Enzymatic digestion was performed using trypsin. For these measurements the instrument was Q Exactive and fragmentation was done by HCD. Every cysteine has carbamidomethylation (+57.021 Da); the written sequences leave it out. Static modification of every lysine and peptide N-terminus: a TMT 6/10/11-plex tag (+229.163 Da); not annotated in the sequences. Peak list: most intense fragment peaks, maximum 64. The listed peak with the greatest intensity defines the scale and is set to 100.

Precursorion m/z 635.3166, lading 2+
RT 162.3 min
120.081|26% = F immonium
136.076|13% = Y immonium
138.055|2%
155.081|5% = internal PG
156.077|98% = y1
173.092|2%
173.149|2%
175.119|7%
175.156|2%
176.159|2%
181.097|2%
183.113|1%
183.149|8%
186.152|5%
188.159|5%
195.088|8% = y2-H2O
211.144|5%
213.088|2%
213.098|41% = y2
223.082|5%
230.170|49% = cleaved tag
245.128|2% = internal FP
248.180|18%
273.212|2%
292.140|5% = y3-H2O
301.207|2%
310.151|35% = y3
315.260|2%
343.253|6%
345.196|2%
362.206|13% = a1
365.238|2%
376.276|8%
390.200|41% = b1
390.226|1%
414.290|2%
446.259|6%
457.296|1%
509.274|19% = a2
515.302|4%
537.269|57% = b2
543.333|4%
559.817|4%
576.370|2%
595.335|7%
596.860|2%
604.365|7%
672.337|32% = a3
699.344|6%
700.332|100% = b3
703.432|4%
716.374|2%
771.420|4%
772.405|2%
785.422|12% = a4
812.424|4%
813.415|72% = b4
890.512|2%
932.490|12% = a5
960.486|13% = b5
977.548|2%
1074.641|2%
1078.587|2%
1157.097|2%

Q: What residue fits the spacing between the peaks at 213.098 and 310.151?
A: The match is proline (P): gap 97.053, residue mass 97.053.

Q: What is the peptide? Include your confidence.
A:
1. CFYLFPGH, firm

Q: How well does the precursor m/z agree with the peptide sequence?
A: The calculated m/z equals 635.3180; accordingly, the error equals -2.2 ppm.